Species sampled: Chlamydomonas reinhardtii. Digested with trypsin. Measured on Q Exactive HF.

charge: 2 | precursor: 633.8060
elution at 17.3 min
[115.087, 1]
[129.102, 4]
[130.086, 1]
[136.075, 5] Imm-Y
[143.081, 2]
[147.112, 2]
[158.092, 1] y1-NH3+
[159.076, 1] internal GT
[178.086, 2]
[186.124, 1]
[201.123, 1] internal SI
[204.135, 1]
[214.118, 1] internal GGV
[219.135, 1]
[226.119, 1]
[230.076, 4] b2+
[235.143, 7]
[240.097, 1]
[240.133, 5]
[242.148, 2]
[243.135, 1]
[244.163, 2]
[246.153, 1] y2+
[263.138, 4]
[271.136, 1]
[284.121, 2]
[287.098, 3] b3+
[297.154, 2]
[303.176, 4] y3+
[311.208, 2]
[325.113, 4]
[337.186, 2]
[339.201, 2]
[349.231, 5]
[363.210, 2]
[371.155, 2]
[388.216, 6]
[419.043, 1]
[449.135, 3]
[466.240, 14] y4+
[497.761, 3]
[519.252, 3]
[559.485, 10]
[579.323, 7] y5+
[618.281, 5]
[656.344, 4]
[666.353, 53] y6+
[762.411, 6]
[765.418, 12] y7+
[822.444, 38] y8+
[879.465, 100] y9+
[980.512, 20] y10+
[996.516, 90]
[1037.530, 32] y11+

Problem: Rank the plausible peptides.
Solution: {"DNGTGGVSIYGAR": "99%"}

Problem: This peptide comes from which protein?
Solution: Peptidyl-prolyl cis-trans isomerase (CHLRE_13g588100v5, A8HUU9), residues 104 to 116.

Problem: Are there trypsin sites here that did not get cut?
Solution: No.

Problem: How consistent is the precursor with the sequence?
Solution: theoretical_mz=633.8073; error=-2.0 ppm.